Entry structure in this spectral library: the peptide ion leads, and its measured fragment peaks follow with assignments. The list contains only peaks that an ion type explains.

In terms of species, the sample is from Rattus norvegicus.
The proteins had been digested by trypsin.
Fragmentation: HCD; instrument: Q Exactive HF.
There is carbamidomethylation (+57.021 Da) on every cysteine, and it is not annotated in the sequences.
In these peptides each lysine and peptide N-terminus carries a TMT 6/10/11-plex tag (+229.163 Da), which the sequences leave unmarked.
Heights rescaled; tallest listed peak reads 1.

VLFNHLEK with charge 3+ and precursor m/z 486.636
102.0555 = 0.03 [Imm-E] / 110.0717 = 0.56 [Imm-H] / 120.0811 = 0.98 [Imm-F] / 230.1705 = 0.20 [intact tag] / 244.1590 = 0.03 [y2-H2O 2+] / 329.2399 = 0.06 [b1] / 376.2761 = 0.47 [y1] / 378.2352 = 0.04 [y4 2+] /
412.2390 = 0.03 [b5-NH3 2+] / 420.7503 = 0.08 [b5 2+] / 442.3236 = 0.07 [b2] / 480.9621 = 0.04 [precursor-NH3 3+] / 505.3189 = 1.00 [y2] / 589.3906 = 0.07 [b3] / 618.4020 = 0.18 [y3] / 703.4388 = 0.30 [b4]
Est. probability: 0.99

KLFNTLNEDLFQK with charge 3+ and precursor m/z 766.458
101.0716 = 0.10 [Imm-Q] / 120.0812 = 0.29 [Imm-F] / 230.1706 = 0.78 [intact tag] / 350.7608 = 0.10 [b2 2+] / 376.2761 = 1.00 [y1] / 424.2962 = 0.15 [b3 2+] / 481.3164 = 0.31 [b4 2+] / 487.3080 = 0.16 [y2-NH3] /
504.3349 = 0.67 [y2] / 522.8350 = 0.09 [b5-H2O 2+] / 531.8398 = 0.67 [b5 2+] / 588.3819 = 0.49 [b6 2+] / 645.4053 = 0.44 [b7 2+] / 651.4051 = 0.69 [y3] / 709.9258 = 0.32 [b8 2+] / 758.9273 = 0.21 [b9-NH3 2+] /
760.4537 = 0.23 [precursor-H2O 3+] / 760.7824 = 0.64 [precursor-NH3 3+] / 764.4909 = 0.36 [y4] / 823.9815 = 0.36 [b10 2+] / 879.5171 = 0.33 [y5] / 1008.5583 = 0.20 [y6] / 1122.6036 = 0.31 [y7]
Est. probability: 0.99

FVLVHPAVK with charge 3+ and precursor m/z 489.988
110.0718 = 0.25 [Imm-H] / 120.0809 = 0.02 [Imm-F] / 230.1703 = 0.17 [intact tag] / 322.2210 = 0.06 [y4 2+] / 359.2563 = 0.01 [y1-NH3] / 376.2760 = 1.00 [y1] / 377.2344 = 0.02 [b1] / 413.2635 = 0.01 [b5 2+] /
475.3467 = 0.11 [y2] / 476.3039 = 0.02 [b2] / 546.3837 = 0.08 [y3] / 589.3948 = 0.12 [b3] / 643.4345 = 0.14 [y4] / 660.4658 = 0.02 [a4] / 688.4601 = 0.18 [b4] / 825.5219 = 0.02 [b5]
Est. probability: 0.99

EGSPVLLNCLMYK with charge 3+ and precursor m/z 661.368
133.0433 = 0.12 [Imm-C(cam)] / 136.0758 = 0.21 [Imm-Y] / 228.1351 = 0.13 [internal LN] / 230.1703 = 0.27 [intact tag] / 275.0817 = 0.13 [internal NC] / 376.2757 = 0.75 [y1] / 388.1664 = 0.12 [internal LNC] / 503.2659 = 0.19 [b3] /
539.3393 = 0.94 [y2] / 600.3187 = 0.21 [b4] / 670.3809 = 0.92 [y3] / 699.3900 = 0.85 [b5] / 783.4647 = 0.30 [y4] / 812.4724 = 1.00 [b6] / 925.5615 = 0.26 [b7] / 943.4866 = 0.15 [y5] /
1039.5952 = 0.11 [b8] / 1057.5359 = 0.12 [y6] / 1199.6276 = 0.05 [b9]
Est. probability: 0.99